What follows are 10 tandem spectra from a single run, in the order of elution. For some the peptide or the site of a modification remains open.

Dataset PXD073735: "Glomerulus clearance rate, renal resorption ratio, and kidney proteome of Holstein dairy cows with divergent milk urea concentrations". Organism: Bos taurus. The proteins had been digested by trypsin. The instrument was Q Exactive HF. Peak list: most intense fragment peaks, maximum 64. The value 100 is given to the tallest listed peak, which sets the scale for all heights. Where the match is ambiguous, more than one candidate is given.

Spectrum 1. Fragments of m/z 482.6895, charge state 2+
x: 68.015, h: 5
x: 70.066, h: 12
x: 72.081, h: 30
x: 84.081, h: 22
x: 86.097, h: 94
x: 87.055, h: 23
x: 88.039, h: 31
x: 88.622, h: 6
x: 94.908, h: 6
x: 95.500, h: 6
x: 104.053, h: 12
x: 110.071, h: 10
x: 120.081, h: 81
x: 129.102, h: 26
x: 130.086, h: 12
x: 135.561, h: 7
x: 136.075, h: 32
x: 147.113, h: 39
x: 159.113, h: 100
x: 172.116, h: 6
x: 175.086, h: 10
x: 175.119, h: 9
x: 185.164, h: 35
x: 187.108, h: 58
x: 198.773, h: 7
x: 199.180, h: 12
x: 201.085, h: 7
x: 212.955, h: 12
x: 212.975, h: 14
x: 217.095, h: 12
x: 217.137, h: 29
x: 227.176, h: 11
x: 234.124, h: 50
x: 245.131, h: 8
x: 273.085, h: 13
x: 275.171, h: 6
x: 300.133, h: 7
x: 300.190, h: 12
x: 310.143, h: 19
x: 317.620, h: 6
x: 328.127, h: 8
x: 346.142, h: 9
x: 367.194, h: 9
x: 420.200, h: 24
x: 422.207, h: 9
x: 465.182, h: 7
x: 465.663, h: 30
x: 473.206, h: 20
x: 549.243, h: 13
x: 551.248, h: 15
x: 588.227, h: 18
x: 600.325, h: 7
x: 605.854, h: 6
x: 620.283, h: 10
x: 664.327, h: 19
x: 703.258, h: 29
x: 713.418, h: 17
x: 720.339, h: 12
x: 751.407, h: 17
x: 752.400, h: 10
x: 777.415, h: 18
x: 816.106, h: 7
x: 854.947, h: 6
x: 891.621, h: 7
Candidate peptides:
1) NFDDYM(diox)K	leaning, 75%
Marked peaks: Imm-F 120.081; a2 234.124; y1 147.113; Imm-Y 136.075; Imm-D 88.039; y5 703.258; y1-H2O 129.102; a1 87.055; Imm-K-NH3 84.081; y3 473.206; y2 310.143; y4 588.227; y1-NH3 130.086; Imm-M 104.053

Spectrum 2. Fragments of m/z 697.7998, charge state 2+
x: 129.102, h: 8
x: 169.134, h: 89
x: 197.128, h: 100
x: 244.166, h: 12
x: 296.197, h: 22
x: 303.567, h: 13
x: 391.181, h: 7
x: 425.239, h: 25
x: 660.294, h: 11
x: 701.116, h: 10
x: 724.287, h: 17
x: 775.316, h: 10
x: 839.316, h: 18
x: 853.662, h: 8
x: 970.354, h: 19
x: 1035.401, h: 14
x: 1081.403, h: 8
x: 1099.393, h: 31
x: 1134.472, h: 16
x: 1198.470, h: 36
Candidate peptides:
1) PVVEMDGDEM(ox)TR	fairly confident, 90%
Chemical formula: C55H91N15O23S2
Marked peaks: b2 197.128; a2 169.134; y10 1198.470; y9 1099.393; b4 425.239; b3 296.197; y8 970.354; y7 839.316; y6 724.287; y10-CH4SO 1134.472; y9-CH4SO 1035.401; y6-CH4SO 660.294; y7-CH4SO 775.316; y9-H2O 1081.403

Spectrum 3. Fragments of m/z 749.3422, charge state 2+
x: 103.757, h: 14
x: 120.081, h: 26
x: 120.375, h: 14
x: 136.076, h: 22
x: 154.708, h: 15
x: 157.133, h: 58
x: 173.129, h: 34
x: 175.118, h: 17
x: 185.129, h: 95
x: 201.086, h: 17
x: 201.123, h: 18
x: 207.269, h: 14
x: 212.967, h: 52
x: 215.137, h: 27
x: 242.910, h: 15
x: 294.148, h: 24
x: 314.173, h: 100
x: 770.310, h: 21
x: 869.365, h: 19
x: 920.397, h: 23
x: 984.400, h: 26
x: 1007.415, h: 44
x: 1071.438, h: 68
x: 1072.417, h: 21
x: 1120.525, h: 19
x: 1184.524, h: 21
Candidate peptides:
1) LAEISDVW(diox)EEM(ox)K	fairly confident, 85%
Chemical formula: C64H100N14O25S
Marked peaks: b3 314.173; b2 185.129; y8 1071.438; a2 157.133; internal IS-CO 173.129; y7 984.400; y2 294.148; y5 770.310; y9 1184.524; y6 869.365; y9-CH4SO 1120.525; internal IS 201.123; internal AE 201.086

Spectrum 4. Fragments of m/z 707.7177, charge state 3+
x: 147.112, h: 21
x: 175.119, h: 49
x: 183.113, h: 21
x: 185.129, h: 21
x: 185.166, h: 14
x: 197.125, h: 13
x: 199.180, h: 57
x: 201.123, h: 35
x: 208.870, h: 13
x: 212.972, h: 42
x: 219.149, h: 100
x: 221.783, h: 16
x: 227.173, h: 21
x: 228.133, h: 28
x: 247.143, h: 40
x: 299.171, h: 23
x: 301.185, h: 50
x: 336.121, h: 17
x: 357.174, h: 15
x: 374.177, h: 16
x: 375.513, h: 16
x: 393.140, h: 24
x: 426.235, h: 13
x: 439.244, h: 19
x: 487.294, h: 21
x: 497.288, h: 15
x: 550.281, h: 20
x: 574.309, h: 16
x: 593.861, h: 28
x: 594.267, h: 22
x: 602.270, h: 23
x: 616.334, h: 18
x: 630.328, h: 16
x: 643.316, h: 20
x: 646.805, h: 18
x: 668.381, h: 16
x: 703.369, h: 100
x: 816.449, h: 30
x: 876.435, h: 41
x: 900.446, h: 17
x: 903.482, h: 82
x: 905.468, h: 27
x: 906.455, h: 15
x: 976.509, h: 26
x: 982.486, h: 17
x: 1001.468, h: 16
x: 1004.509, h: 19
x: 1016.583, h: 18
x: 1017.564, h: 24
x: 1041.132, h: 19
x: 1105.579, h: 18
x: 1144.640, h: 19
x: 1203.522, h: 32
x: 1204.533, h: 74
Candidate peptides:
1) ILEAHQNVAQLSLSEAQLR as its M+1 isotope	leaning, 75%
2) ILEAHQNVAQ(deam)LSLSEAQLR	doubtful, 5%
Marked peaks, assuming the first: y6 703.369; y8 903.482; a2 199.180; y1 175.119; y7 816.449; b8 905.468; b9 976.509; internal VAQ 299.171; b2 227.173; y4 487.294; y10 1144.640; y9 1016.583; y5 616.334

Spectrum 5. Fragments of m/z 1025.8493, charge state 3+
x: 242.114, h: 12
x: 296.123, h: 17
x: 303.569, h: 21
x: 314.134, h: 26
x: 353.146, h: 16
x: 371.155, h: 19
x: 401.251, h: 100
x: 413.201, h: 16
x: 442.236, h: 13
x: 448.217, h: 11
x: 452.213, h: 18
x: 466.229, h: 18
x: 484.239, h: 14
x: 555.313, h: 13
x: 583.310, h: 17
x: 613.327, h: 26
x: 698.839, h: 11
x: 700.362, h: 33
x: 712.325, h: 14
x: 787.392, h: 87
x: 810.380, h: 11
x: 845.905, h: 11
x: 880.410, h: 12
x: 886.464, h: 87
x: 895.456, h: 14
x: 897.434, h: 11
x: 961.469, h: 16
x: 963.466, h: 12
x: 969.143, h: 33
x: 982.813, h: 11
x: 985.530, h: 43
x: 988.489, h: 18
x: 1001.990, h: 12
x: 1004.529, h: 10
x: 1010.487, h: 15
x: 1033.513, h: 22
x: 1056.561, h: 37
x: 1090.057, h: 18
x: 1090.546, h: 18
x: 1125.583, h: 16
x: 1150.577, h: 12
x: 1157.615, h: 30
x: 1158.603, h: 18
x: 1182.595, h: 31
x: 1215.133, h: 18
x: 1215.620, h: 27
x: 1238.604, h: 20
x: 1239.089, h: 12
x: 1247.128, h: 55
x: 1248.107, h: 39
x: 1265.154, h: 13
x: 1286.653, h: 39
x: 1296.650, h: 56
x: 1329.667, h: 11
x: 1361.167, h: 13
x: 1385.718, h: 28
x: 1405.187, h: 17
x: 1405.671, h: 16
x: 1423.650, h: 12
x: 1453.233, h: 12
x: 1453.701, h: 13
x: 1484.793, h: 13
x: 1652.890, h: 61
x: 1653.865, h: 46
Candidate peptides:
1) IGPSEVENALM(ox)EHPAVVETAVVSSPDP(ox)IR	leaning, 70%
Marked peaks: y3 401.251; y8 886.464; y7 787.392; y16 1652.890; y24++ 1296.650; y23++ 1247.128; y9 985.530; y12 1286.653; y10 1056.561; y27+++ 969.143; y6 700.362; y22++ 1182.595; y11 1157.615; y13 1385.718; y5 613.327; internal PSE 314.134; y19++ 1033.513; y23-NH3++ 1238.604; internal GPSE 371.155; b5-H2O 466.229; y20++ 1090.057; internal PSE-H2O 296.123; b6 583.310; internal PSEV 413.201; y21++ 1125.583; b19++ 1010.487; b5 484.239; b13++ 712.325; b17++ 895.456; a6 555.313; y25++ 1361.167; y14 1484.793; b9-NH3 880.410; internal GPS 242.114; b13 1423.650; y27++ 1453.233; b19-NH3++ 1001.990; b9 897.434; b16++ 845.905

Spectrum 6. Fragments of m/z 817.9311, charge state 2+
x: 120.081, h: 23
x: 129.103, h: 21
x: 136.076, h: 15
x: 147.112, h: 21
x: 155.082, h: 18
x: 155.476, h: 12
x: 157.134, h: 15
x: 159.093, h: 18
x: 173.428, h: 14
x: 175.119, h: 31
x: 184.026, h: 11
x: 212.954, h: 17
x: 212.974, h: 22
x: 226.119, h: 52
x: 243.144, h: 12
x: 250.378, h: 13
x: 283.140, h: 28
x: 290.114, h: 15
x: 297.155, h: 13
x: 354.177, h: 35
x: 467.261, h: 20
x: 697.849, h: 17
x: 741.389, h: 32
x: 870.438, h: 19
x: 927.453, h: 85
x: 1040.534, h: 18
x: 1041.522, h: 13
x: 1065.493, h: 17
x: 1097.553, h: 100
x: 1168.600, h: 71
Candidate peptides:
1) LAGPQAGLGEYLFE(me)R	leaning, 80%
Marked peaks: y9 1097.553; y7 927.453; y10 1168.600; internal PQ 226.119; internal AGPQ 354.177; y5 741.389; y1 175.119; internal GPQ 283.140; Imm-F 120.081; b5 467.261; y6 870.438; y8 1040.534; internal GP 155.082; Imm-Y 136.076; a2 157.134; internal PQA 297.155

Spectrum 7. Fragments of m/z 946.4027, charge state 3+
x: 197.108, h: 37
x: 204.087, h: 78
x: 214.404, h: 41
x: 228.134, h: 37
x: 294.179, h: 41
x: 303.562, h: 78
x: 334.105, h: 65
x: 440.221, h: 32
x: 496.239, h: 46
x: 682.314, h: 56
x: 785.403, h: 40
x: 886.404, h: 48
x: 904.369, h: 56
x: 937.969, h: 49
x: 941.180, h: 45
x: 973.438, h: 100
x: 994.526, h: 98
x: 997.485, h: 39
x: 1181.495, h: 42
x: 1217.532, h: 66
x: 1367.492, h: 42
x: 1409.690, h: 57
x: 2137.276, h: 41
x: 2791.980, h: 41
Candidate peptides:
1) ADM(ox)VNEDLLSDGTNENESGFWDSFK as its M+1 isotope	fairly confident, 85%
Chemical formula: C120H174N30O48S
Marked peaks: y8 973.438; b3 334.105; y5 682.314; b8 904.369; y7 886.404; y4 496.239; y2 294.179

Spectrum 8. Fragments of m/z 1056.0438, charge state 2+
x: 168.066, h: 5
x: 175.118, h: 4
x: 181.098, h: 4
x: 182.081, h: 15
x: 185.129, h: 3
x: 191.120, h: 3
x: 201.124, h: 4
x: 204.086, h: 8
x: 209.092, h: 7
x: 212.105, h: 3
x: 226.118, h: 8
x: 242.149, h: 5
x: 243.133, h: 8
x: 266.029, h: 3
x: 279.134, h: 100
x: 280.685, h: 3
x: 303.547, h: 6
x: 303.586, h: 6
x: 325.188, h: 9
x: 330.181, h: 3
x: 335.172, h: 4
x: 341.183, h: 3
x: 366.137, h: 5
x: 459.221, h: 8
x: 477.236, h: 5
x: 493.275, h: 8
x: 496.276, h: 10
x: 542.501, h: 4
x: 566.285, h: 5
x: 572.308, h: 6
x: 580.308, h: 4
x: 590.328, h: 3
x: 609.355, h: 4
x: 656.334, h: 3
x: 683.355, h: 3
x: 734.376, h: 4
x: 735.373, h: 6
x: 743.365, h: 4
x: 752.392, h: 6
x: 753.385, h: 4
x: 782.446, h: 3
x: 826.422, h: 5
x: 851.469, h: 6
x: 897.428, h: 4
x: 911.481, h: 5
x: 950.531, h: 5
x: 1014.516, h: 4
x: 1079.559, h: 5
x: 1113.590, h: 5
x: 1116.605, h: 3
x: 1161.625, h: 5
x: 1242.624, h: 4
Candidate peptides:
1) EHLLSYLEKEALEHKDR as its M+1 isotope	tentative, 45%
2) RGGGGGLASRESFASKPSSFR	doubtful, 15%
Marked peaks, assuming the first: b4 493.275; b9 1113.590; b5 580.308; b6 743.365; b10 1242.624; y1 175.118

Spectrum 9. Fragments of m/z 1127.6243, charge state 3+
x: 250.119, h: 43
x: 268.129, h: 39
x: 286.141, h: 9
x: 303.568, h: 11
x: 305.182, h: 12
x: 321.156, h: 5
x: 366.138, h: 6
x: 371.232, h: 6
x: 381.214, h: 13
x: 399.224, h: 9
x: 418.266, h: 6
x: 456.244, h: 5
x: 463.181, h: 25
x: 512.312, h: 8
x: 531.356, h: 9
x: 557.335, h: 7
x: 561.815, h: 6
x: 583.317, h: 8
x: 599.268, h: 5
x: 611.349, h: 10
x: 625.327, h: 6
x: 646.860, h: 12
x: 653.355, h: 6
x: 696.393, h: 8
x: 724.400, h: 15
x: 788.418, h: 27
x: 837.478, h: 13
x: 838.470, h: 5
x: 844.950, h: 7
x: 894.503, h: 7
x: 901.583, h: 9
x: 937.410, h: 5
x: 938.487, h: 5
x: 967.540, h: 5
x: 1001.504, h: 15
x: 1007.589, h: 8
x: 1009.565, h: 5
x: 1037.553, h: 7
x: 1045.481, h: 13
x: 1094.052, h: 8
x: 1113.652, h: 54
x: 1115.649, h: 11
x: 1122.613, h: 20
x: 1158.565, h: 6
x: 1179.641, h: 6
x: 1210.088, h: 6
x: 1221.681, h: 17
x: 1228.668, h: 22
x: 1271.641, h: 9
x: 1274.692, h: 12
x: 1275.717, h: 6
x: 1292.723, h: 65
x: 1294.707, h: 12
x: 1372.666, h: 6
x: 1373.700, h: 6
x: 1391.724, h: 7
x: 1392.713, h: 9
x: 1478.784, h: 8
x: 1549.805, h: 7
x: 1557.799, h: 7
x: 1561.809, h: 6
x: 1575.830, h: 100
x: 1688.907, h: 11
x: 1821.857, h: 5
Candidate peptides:
1) ALAGGPSAVLGLDVAPSTLLPSYDPDTGLVLLTGK as its M+2 isotope	confident, 99%
Chemical formula: C153H252N36O49
Marked peaks: y15 1575.830; b15 1292.723; y11 1113.652; y15++ 788.418; internal PSYD 463.181; y12 1228.668; b13 1122.613; b14 1221.681; b9 724.400; b10 837.478; b15-H2O 1274.692; y3 305.182; y16 1688.907; y5 531.356; internal LGLD 399.224; y9 901.583; internal GLD 286.141; internal PSTLL 512.312; y14 1478.784; b12 1007.589; b11 894.503; y16++ 844.950; y13 1391.724; y11++ 557.335; y15-H2O 1557.799; internal SAVL 371.232; b8 625.327; y4 418.266

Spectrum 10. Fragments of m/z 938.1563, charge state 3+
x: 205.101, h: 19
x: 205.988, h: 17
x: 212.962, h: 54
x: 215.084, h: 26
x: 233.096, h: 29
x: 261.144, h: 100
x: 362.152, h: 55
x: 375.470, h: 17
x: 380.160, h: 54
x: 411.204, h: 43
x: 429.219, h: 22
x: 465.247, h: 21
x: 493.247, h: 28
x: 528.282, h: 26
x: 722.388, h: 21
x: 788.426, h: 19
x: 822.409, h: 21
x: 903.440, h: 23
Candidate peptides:
1) MTFLPTMVVLSTMM(ox)LPLTPMLSVLE as its M+1 isotope	doubtful, 25%
2) MTFLPTMVVLSTM(ox)MLPLTPMLSVLE as its M+1 isotope	doubtful, 20%
3) MTFLPTM(ox)VVLSTMMLPLTPMLSVLE as its M+1 isotope	doubtful, 10%
Marked peaks, assuming the first: y2 261.144; b3-H2O 362.152; b3 380.160; b2 233.096; b4 493.247; b2-H2O 215.084; internal PTMVV 528.282; b8-H2O 903.440; internal PTMV 429.219; y7 788.426; a2 205.101